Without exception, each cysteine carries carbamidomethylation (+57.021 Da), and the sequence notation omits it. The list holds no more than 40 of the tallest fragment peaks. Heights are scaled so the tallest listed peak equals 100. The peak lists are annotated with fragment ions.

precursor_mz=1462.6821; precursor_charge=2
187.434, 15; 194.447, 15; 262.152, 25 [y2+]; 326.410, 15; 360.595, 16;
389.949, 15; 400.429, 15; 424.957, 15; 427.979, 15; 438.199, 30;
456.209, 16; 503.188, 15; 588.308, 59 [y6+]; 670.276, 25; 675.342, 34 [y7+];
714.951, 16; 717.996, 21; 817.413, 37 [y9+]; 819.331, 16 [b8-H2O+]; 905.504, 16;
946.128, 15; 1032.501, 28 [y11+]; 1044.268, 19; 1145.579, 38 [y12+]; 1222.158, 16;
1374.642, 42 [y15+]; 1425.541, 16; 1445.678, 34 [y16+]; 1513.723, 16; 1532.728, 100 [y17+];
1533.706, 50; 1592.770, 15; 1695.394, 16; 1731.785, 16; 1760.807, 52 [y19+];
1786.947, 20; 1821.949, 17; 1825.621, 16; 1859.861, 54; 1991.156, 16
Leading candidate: MSYEGPTAEVVEVSAGGDLSQAASPTGASR
Match confidence: probable
Modified residues: none
Elemental formula: C121H194N34O48S
Calculated monoisotopic mass: 2923.3505 Da
Precursor error: -0.3 ppm
Protein match: Synemin (SYNM, O15061)
Species: Homo sapiens
Neutral mass: 2923.350 Da

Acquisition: Source species: Homo sapiens. Experimental condition: clinical group: histologically normal; time: adult; material: urinary bladder; extract: basic reversed-phase peptide fractionation; method: basic reversed-phase fractionation, LTQ Orbitrap Elite; fraction: 04. Protein digestion was performed with trypsin. Ions fragmented via HCD.